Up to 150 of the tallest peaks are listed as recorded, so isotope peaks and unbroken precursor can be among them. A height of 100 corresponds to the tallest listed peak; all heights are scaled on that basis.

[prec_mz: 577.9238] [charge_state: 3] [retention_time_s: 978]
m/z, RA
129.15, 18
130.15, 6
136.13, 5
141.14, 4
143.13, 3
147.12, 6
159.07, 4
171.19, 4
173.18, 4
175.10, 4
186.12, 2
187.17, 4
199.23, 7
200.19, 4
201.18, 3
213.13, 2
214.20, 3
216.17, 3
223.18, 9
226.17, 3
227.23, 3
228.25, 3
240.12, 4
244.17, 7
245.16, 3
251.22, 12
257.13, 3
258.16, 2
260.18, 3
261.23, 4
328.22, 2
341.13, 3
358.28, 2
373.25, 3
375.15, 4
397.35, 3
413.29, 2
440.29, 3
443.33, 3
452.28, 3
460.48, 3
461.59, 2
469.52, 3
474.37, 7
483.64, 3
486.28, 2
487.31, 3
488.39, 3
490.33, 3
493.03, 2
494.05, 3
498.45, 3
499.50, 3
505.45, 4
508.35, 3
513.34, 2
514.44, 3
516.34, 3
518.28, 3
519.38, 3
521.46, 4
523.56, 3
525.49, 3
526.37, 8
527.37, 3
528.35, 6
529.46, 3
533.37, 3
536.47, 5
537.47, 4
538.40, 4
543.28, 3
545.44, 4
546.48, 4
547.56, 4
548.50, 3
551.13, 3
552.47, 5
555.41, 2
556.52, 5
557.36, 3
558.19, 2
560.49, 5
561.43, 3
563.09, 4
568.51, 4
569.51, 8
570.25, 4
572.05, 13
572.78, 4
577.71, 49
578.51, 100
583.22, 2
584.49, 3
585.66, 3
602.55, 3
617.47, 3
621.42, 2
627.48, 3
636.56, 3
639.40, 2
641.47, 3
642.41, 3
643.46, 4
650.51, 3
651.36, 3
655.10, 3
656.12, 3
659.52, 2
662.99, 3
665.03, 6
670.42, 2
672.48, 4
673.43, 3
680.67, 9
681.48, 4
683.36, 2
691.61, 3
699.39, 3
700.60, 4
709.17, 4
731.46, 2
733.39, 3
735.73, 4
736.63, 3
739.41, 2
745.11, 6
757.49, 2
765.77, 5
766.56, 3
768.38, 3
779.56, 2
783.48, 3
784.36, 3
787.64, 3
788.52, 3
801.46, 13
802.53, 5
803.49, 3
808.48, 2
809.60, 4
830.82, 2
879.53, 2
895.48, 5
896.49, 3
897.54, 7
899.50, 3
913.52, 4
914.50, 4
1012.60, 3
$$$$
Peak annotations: b1+ at 129.15; immonium Y at 136.13; y1+ at 147.12; a2+ at 216.17; b2-H2O+ at 226.17; b2+ at 244.17; y2+ at 261.23; b3+ at 373.25; y3+ at 375.15; y4+ at 488.39; parent-H2O+++ at 572.05; y5+ at 617.47; y11++ at 680.67; b6-NH3+ at 683.36; y12++ at 745.11; y7+ at 895.48; y7+ iso1 at 896.49
Putative peptide: (cam)-ADEAQQHYDEINNK, probability 0.55; or AD(cam)EAQQHYDEINNK, probability 0.25; or another sequence or form, probability 0.20
Too few site-determining ions to place the modification firmly.
Species: Exaiptasia diaphana | Measured neutral mass: 1730.750 Da

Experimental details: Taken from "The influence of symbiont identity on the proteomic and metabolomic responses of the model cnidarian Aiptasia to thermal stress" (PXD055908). The sample originates from Exaiptasia diaphana. Recorded for this sample: material: host tissue fraction (symbionts removed). Enzyme used for proteolysis: trypsin. Spectra were acquired by HCD fragmentation; the instrument was Orbitrap Fusion Lumos. Fragment masses are of low resolution, good to about 0.5 m/z.